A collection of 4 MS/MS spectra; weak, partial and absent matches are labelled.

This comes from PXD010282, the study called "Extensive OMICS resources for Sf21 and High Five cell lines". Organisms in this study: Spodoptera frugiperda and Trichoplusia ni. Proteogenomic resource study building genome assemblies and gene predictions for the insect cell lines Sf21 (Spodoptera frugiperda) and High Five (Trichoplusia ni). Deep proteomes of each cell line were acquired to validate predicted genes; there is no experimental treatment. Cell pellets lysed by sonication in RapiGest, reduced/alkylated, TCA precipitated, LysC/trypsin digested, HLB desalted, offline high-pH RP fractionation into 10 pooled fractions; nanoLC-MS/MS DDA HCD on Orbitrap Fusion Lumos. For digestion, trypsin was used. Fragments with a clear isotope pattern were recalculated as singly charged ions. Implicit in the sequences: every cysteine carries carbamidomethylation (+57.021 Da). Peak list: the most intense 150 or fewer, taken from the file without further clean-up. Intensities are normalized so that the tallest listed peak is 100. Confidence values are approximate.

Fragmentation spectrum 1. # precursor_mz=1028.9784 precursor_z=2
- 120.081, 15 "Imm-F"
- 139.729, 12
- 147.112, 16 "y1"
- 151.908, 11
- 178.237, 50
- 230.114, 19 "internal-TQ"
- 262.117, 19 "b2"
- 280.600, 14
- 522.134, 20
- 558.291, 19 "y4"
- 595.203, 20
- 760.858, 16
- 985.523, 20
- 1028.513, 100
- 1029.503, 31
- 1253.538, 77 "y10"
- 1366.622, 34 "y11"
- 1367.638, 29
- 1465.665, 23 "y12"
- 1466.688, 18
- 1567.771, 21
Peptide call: FNTQTVLSENDSYTFYK (probable)
Explained intensity: 38%
Bond coverage: 6 of 16
Protein match: Glycerate kinase (LOC113495301, A0A7E5VNB4)

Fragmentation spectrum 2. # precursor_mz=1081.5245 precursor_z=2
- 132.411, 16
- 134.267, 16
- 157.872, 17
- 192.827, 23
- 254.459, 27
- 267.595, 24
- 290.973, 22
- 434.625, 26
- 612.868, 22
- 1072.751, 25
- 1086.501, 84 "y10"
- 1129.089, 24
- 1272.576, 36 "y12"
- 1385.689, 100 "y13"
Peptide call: FNATTEILSVTSGYCSNAVK (uncertain)

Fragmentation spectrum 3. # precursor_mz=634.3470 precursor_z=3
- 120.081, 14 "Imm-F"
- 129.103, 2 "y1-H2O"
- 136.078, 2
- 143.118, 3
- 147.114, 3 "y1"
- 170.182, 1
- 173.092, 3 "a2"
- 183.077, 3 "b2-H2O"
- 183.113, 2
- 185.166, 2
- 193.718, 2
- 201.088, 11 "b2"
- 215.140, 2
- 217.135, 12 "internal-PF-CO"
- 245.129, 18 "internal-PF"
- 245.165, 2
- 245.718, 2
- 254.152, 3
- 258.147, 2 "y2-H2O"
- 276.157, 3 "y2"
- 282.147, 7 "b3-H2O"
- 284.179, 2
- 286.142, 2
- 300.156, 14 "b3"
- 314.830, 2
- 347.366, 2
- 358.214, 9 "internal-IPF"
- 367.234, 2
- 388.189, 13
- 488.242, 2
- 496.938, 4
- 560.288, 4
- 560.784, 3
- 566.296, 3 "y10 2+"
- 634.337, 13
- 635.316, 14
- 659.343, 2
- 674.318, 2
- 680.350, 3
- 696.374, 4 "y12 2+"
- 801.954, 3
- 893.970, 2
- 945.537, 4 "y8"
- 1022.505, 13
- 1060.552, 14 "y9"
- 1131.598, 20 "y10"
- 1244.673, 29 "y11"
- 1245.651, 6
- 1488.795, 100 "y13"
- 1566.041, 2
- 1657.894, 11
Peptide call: EAVIPFLADADKELLEK (secure)
Explained intensity: 68%
Bond coverage: 10 of 16
Protein match: Dipeptidyl peptidase 3 (LOC113495042, A0A7E5VMK3)

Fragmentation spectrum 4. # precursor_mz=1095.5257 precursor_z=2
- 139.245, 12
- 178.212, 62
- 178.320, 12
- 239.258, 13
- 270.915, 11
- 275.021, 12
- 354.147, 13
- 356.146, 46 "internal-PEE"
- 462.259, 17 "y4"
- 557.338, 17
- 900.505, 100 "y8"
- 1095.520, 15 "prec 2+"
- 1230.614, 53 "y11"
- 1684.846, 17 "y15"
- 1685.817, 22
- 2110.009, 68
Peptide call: EFGATPEEVSQDPLEVDSLK (uncertain)